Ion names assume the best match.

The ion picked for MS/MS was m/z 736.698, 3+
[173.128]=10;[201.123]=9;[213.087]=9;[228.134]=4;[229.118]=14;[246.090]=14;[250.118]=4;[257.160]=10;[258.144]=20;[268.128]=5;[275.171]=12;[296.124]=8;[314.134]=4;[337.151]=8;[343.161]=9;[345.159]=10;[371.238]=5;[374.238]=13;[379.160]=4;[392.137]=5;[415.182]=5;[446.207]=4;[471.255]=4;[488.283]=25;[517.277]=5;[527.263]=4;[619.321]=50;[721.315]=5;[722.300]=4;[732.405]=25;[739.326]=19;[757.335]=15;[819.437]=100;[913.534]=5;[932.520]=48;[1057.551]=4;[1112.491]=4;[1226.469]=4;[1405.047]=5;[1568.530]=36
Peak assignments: 275.171 = y2 +QK, 374.238 = y3 +V, 488.283 = y4 +N, 619.321 = y5 +M, 732.405 = y6 +I, 819.437 = y7 +S, 932.520 = y8 +L, 229.118 = b2 +ID, 343.161 = b3 +N, 757.335 = b7, 257.160 = y2-H2O, 258.144 = y2-NH3, 471.255 = y4-NH3, 739.326 = b7-H2O, 201.123 = a2, 213.087 = int PD, 228.134 = int VQ, 246.090 = int MN, 296.124 = int PDT-H2O, 314.134 = int PDT, 345.159 = int MNV, 415.182 = int PDTT, 446.207 = int SIMN
Peptide call: IDNPDTTPSTSFLSIMNVQK
Confidence in the match: high
Not ruled out: none close
Modifications: none
Calculated mass: 2207.0780 Da
Explained intensity: 79%

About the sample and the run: Material from Schistosoma mansoni was analysed. Sample details: material: esophageal fragment of adult worm; time: adult, 45 days after mouse infection. Enzymatic digestion was performed using trypsin. Note that the instrument was Q Exactive HF.